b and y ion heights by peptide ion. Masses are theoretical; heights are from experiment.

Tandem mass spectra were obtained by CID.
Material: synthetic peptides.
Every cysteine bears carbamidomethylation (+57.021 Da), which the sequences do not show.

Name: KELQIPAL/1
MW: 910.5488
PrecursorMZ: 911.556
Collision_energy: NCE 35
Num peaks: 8
258.145 2 b2
300.192 4 y3
371.229 17 b3
413.276 2 y4
499.287 4 b4
612.372 100 b5
709.424 7 b6
780.461 29 b7

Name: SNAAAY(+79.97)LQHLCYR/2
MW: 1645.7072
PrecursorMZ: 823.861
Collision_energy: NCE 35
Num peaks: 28
273.119 8 b3
338.182 10 y2
344.156 5 b4
415.194 6 b5
498.213 48 y3
575.258 1 b10 2+
611.297 51 y4
616.768 15 y8 2+
652.286 44 y9 2+
655.273 1 b11 2+
658.223 13 b6
687.805 62 y10 2+
723.323 60 y11 2+
736.805 6 b12 2+
748.356 100 y5
771.307 19 b7
780.345 6 y12 2+
876.414 62 y6
899.366 9 b8
989.499 59 y7
1036.425 30 b9
1149.509 36 b10
1232.528 42 y8
1303.565 30 y9
1309.540 12 b11
1374.602 12 y10
1445.640 3 y11
1472.603 9 b12

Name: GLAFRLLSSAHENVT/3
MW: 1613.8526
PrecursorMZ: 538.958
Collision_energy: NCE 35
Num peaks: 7
386.247 2 b7 2+
687.362 2 y12 2+
698.870 11 b13 2+
722.881 5 y13 2+
748.404 100 b14 2+
757.348 1 y7
844.380 1 y8

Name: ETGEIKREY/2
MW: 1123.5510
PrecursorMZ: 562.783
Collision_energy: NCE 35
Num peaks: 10
354.706 23 y5 2+
417.162 8 b4
447.738 62 y7 2+
467.225 38 y3
472.246 69 b8 2+
498.261 100 y8 2+
530.246 8 b5
595.320 46 y4
708.404 54 y5
894.468 23 y7

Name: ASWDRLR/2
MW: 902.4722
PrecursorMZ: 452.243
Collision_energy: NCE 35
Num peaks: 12
159.076 36 b2
175.119 64 y1
280.169 6 y4 2+
288.203 30 y2
365.188 33 b6 2+
373.209 42 y5 2+
416.725 36 y6 2+
444.304 100 y3
460.183 9 b4
559.331 6 y4
616.284 39 b5
729.368 64 b6